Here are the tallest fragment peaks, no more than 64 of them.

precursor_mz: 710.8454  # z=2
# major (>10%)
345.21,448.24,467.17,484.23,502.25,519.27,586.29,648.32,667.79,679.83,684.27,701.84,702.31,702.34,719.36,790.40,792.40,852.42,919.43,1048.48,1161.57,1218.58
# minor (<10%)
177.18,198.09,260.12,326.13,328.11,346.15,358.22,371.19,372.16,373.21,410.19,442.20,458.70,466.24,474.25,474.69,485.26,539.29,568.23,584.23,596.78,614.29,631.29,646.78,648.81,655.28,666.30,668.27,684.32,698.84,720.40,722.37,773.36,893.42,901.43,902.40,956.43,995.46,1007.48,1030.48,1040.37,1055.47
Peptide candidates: {"TTGLEEAAEAETAK": "secure"}
PTMs: none
Elemental formula: C58H97N15O26
Calculated mass: 1419.6729 Da
Precursor error: +2.3 ppm
Matched intensity: 65%
Backbone bonds with an ion: 9 of 13
From protein: SRSF protein kinase 2 (SRPK2, P78362)
Protein positions: 327-340
Protein's organism: Homo sapiens
Peak labels:
* 260.12 = b3
* 345.21 = a4
* 373.21 = b4
* 448.24 = y4
* 474.25 = a5
* 484.23 = b5-18
* 502.25 = b5
* 519.27 = y5
* 631.29 = b6
* 648.32 = y6
* 684.32 = b7-18
* 701.84 = precursor-18^2
* 702.34 = b7
* 719.36 = y7
* 773.36 = b8
* 790.40 = y8
* 901.43 = y9-18
* 902.40 = b9
* 919.43 = y9
* 1030.48 = y10-18
* 1048.48 = y10
* 1161.57 = y11
* 1218.58 = y12

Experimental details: Sampled organism(s): Homo sapiens. Sample conditions: material: cerebral cortex; clinical group: chronic traumatic encephalopathy; extract: sarkosyl-insoluble fraction. Proteolysis was carried out with trypsin. Instrument = timsTOF Pro.